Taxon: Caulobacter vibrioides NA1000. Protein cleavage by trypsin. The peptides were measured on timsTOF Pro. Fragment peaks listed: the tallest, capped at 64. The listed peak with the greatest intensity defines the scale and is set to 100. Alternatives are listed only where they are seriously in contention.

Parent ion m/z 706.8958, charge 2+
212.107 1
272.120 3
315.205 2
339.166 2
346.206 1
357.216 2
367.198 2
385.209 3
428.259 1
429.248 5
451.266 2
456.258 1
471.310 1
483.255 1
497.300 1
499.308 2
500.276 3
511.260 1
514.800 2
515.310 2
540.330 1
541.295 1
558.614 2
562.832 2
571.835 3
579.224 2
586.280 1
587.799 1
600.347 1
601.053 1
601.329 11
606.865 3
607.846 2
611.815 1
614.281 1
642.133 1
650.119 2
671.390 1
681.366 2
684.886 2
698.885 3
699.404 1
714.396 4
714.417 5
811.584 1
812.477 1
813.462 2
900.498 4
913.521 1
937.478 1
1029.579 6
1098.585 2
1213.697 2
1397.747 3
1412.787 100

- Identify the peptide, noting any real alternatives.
  1) AEAIKWITANPAK: confident

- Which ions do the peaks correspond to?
  b3 (272.120); y3 (315.205); a4 (357.216); b4-18 (367.198); b4 (385.209); y4 (429.248); y5-17 (483.255); internal AIKW (499.308); y5 (500.276); y9^2+ (514.800); b10-17^2+ (541.295); y10-17^2+ (562.832); y6 (601.329); y11^2+ (606.865); y12^2+ (671.390); b6-18 (681.366); y7 (714.417); b7 (812.477); y8 (900.498); b8 (913.521); b10 (1098.585); precursor (1412.787)

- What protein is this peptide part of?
  Imidazolonepropionase related amidohydrolase (CCNA_02050, A0A0H3C824), residues 409 to 421.

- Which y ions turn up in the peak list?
  y3, y4, y5, y6, y7, y8, y9, y11 and y12.